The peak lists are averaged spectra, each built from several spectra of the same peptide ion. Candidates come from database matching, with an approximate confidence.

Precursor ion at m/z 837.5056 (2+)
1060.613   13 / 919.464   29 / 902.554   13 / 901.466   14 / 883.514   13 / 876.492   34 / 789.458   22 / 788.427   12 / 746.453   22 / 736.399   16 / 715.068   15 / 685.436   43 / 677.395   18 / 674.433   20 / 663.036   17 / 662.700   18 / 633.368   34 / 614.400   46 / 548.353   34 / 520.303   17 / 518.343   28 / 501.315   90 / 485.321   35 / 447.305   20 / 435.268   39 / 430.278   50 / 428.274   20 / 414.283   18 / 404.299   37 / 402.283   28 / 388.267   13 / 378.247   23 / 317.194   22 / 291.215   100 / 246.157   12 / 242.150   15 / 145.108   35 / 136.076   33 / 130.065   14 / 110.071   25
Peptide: [+144.1021]-TALALAIAQELGSK[+144.1021] (confidence 99%)
PTMs: an iTRAQ 4-plex tag on the N-terminus and an iTRAQ 4-plex tag on K14
Molecular formula: C69[13C]6H132N18[15N]2O22
Explained intensity: 54%
Bonds covered: 12 of 13
Order not shown by the fragments: A8-Q9
Peak labels:
- 145.108: cleaved tag
- 246.157: b1
- 291.215: y1
- 317.194: b2
- 378.247: y2
- 402.283: a3
- 430.278: b3
- 435.268: y3
- 501.315: b4
- 548.353: y4
- 614.400: b5
- 677.395: y5
- 685.436: b6
- 788.427: y6-NH3
- 876.492: y7
- 1060.613: y9

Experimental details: The sample material stems from Plasmodium falciparum. The data were collected using HCD fragmentation.